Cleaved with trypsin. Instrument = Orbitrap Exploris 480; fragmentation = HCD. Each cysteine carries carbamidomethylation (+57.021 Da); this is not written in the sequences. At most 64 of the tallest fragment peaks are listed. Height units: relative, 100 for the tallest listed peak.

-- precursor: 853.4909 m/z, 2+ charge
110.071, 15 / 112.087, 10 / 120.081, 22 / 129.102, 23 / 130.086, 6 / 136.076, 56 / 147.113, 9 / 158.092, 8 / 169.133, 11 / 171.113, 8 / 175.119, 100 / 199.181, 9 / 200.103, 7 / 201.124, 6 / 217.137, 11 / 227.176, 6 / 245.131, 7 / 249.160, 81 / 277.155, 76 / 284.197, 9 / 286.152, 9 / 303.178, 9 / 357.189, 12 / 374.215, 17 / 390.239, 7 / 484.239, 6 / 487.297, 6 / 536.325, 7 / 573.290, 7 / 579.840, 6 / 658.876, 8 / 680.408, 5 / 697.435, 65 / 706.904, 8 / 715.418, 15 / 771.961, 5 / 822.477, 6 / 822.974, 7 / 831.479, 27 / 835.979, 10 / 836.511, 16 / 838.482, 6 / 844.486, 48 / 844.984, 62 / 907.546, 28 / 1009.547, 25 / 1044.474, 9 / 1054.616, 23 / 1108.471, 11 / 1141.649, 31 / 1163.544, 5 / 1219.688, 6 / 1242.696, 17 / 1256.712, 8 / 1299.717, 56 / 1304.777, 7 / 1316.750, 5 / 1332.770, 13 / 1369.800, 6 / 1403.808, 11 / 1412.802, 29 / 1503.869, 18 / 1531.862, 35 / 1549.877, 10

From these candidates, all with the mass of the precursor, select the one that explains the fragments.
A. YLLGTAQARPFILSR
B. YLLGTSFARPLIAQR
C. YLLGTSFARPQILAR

YLLGTSFARPLIAQR, candidate B.

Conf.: high
Ion assignments: 112.087 imm. R-NH3; 120.081 imm. F; 136.076 imm. Y; 158.092 y1-NH3; 171.113 int(LG); 175.119 y1; 199.181 int(LL-CO); 200.103 int(AQ); 227.176 int(LL); 249.160 a2; 277.155 b2; 284.197 int(LLG); 286.152 y2-NH3; 303.178 y2; 357.189 y3-NH3; 374.215 y3; 390.239 b3; 487.297 y4; 536.325 y9(2+); 579.840 y10(2+); 658.876 y12(2+); 680.408 y6-NH3; 697.435 y6; 706.904 y13-NH3(2+); 715.418 y13(2+); 771.961 y14(2+); 836.511 y7-NH3; 844.486 precursor-H2O(2+); 844.984 precursor-NH3(2+); 907.546 y8-NH3; 1009.547 b9; 1054.616 y9-NH3; 1141.649 y10-NH3; 1219.688 b11; 1242.696 y11-NH3; 1299.717 y12-NH3; 1304.777 a12; 1316.750 y12; 1332.770 b12; 1403.808 b13; 1412.802 y13-NH3; 1503.869 a14; 1531.862 b14